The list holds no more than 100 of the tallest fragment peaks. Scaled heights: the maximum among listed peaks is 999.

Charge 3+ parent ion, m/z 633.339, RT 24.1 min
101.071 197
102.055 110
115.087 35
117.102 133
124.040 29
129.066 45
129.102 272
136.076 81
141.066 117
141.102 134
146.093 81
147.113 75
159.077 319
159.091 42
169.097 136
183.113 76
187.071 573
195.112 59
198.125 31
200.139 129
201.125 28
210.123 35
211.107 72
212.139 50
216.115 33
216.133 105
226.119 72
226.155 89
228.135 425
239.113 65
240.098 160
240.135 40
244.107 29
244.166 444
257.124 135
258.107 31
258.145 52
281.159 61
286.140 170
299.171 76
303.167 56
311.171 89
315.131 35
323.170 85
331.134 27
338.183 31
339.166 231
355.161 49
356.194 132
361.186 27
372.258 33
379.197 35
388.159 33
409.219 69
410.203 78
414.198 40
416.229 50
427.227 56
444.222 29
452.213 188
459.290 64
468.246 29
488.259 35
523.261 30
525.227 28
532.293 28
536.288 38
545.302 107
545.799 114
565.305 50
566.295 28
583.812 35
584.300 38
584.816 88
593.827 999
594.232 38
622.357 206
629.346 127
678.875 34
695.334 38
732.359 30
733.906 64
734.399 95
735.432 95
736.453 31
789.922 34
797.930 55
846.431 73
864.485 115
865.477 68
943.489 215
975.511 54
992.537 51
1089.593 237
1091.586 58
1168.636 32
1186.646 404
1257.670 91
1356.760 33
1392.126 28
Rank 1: GEVQQVAPPQEIYSKPK
How sure: 0.99
Other possibilities: nothing close
Modified residues: none
Calculated monoisotopic mass: 1896.9945 Da
Intensity explained: 76%
Neutral mass: 1896.995 Da
Stretches of unproven order: G1-E2
What each peak is: 101.07: Q immonium | 102.06: E immonium | 129.10: y1-H2O | 136.08: Y immonium | 141.10: internal AP-CO | 147.11: y1 | 159.08: a2 | 169.10: internal AP | 187.07: b2 | 195.11: internal PP | 198.13: internal PQ-CO | 200.14: internal VQ-CO | 216.13: internal SK | 226.12: internal PQ | 226.16: y2-H2O | 228.14: internal VQ | 240.10: internal QE-H2O | 244.17: y2 | 257.12: internal QQ | 258.11: internal QE | 258.15: a3 | 286.14: b3 | 299.17: internal QVA | 303.17: y5-NH3^2+ | 323.17: internal PPQ | 355.16: internal PQE | 356.19: internal VQQ | 361.19: internal YSK-H2O | 372.26: y3 | 379.20: internal YSK | 414.20: b4 | 427.23: internal QQVA | 452.21: internal PPQE | 459.29: y4 | 468.25: internal PQEI | 488.26: y8-NH3^2+ | 525.23: b5-NH3 | 536.29: y9-H2O^2+ | 545.30: y9^2+ | 545.80: y9^2+ isotope | 584.82: y10-H2O^2+ | 593.83: y10^2+ | 622.36: y5 | 629.35: y11^2+ | 678.88: y12^2+ | 695.33: b7-NH3 | 733.91: y13-H2O^2+ | 734.40: y13-NH3^2+ | 735.43: y6 | 797.93: y14-H2O^2+ | 864.49: y7 | 975.51: y8-NH3 | 992.54: y8 | 1089.59: y9 | 1168.64: y10-H2O | 1186.65: y10 | 1257.67: y11 | 1356.76: y12

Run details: The proteins were cleaved with trypsin. MS2 spectra: HCD, acquired on Q Exactive HF.